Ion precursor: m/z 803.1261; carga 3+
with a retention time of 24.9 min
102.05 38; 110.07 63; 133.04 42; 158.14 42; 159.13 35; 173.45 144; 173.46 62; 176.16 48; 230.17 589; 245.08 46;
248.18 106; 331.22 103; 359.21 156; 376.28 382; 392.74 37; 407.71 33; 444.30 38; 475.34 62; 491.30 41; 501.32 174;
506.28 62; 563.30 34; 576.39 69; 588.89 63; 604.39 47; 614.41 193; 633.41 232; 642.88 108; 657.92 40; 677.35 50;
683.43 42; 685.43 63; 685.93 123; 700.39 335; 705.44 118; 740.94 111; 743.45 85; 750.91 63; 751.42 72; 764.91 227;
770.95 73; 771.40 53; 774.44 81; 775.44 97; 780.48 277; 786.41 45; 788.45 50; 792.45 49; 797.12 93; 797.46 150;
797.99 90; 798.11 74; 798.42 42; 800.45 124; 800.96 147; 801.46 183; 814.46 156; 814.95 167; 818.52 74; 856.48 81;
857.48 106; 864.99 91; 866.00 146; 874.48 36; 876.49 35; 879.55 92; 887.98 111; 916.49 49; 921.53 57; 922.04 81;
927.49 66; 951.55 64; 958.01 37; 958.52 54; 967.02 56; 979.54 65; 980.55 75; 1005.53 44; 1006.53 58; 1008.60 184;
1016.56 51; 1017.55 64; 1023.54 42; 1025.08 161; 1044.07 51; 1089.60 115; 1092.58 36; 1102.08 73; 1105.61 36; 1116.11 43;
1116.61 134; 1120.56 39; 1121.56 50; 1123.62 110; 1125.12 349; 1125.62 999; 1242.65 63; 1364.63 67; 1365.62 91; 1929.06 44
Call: [TMT6plex]-EFGGGHIK[TMT6plex]DEVFGTVK[TMT6plex] [firm, 99%]
Modified residues: a TMT 6/10/11-plex tag on the N-terminus, a TMT 6/10/11-plex tag on K8 and a TMT 6/10/11-plex tag on K16
Molecular formula: C102[13C]12H178N23[15N]3O30
Precursor error: +2.0 ppm
Matched intensity: 40%
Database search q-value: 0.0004
Protein: Twinfilin-1 (TWF1, Q12792)
Position in protein: 111-126
Measured neutral mass: 2406.356 Da
Fragment matches: 102.05: imm(E), 110.07: imm(H), 230.17: whole tag, 331.22: a1, 359.21: b1, 376.28: y1, 407.71: b6++, 475.34: y2, 506.28: b2, 563.30: b3, 576.39: y3, 633.41: y4, 642.88: b8++, 677.35: b5, 700.39: b9++, 740.94: y9++, 764.91: b10++, 780.48: y5, 797.12: parent-H2O+++, 797.46: parent-H2O+++ isotope, 879.55: y6, 887.98: b12++, 916.49: b13++, 927.49: b7, 951.55: y14++, 958.01: b14-H2O++, 958.52: b14-H2O++ isotope, 967.02: b14++, 1008.60: y7, 1016.56: b15++, 1025.08: y15++, 1105.61: y8-H2O, 1123.62: y8
Probable co-eluting peptide: [TMT6plex]-TLGLC[Carbamidomethyl]TEDEDLQDDGHK[TMT6plex]ITLDK[TMT6plex], 4+, precursor 801.68. Ions: 444.30: b2, 491.30: y2, 501.32: b3, 604.39: y3, 614.41: b4, 705.44: y4, 774.44: b5, 818.52: y5

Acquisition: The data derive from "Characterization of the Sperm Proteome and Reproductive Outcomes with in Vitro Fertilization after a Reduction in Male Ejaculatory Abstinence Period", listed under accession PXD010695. Species sampled: Homo sapiens. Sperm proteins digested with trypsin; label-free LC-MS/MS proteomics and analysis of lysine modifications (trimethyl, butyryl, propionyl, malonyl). Sample conditions: material: sperm from semen; clinical group: normal. For digestion, trypsin was used. Spectra were acquired by HCD fragmentation; the instrument was Orbitrap Fusion.